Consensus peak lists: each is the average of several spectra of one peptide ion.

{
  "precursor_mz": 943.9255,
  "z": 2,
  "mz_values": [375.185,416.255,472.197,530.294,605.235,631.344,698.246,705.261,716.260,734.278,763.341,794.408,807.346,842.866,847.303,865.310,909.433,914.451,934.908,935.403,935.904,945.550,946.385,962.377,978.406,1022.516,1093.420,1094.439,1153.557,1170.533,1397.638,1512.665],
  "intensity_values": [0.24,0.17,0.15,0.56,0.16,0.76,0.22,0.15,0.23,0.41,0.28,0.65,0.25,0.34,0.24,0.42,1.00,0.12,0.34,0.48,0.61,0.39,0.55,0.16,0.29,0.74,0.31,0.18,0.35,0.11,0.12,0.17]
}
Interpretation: TTATDDEMLDYTNQLR 0.99
Formula: C77H123N21O32S
Calculated mass: 1885.8364 Da
Cleavages seen: 12 of 15
Residues the ladder does not order: Q14-R16
Interpreted peaks:
* 909.433 = y7
* 631.344 = y5
* 1022.516 = y8
* 794.408 = y6
* 935.904 = precursor-NH3²⁺ iso1
* 530.294 = y4
* 935.403 = precursor-NH3²⁺
* 865.310 = b8
* 734.278 = b7
* 1153.557 = y9
* 842.866 = y14²⁺
* 934.908 = precursor-H2O²⁺
* 1093.420 = b10
* 978.406 = b9
* 807.346 = y13²⁺
* 847.303 = b8-H2O
* 375.185 = b4
* 716.260 = b7-H2O
* 1094.439 = b10 iso1
* 1512.665 = y12
* 416.255 = y3
* 605.235 = b6
* 472.197 = b5-H2O
* 1397.638 = y11

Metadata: Source organism: Zea mays. Ions fragmented via CID.